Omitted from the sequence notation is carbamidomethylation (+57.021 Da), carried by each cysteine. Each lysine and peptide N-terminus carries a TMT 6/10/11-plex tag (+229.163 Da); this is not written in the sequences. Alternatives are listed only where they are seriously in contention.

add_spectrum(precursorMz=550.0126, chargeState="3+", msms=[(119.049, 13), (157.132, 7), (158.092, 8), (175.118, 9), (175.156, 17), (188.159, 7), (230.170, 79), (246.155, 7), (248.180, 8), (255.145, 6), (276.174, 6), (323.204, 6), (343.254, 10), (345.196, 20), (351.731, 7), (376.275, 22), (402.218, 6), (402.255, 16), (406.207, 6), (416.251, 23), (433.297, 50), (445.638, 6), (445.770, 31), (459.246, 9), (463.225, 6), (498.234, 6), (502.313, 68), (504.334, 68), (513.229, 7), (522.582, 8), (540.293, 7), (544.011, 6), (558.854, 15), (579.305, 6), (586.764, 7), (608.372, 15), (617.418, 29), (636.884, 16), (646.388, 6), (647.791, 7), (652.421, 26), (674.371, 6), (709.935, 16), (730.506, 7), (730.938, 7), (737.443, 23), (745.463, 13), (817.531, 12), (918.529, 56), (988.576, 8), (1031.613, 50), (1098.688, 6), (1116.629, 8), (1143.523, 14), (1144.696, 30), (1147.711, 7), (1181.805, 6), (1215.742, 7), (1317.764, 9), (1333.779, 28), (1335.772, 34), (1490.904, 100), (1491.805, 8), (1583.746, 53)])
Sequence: DKESLLAGK
Est. probability: 99%
Formula: C65[13C]12H133N14[15N]3O21; Calculated mass: 1647.0176 Da; Precursor error: -1.0 ppm; Matched intensity: 44%; Cleavages seen: 8 of 8; Protein: Plasmalemma vesicle-associated protein (Plvap, Q91VC4); Measured neutral mass: 1647.016 Da; Stretches of unproven order: none
Assigned peaks:
tag ion: 230.170
b1: 345.196
b2^2+: 351.731
y1: 376.275
b3^2+: 416.251
y2: 433.297
y3: 504.334
precursor-H2O^3+: 544.011
b7^2+: 608.372
y4: 617.418
b8^2+: 636.884
y8^2+: 652.421
y5: 730.506
y6: 817.531
b4: 918.529
b5: 1031.613
b6: 1144.696
b7: 1215.742

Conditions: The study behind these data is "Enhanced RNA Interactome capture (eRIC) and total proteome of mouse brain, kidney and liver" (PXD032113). The sample was obtained from Mus musculus. Sample conditions: strain: C57BL/6J; genotype: wild type. The digest was prepared with trypsin. The spectra were recorded on Orbitrap Fusion Lumos.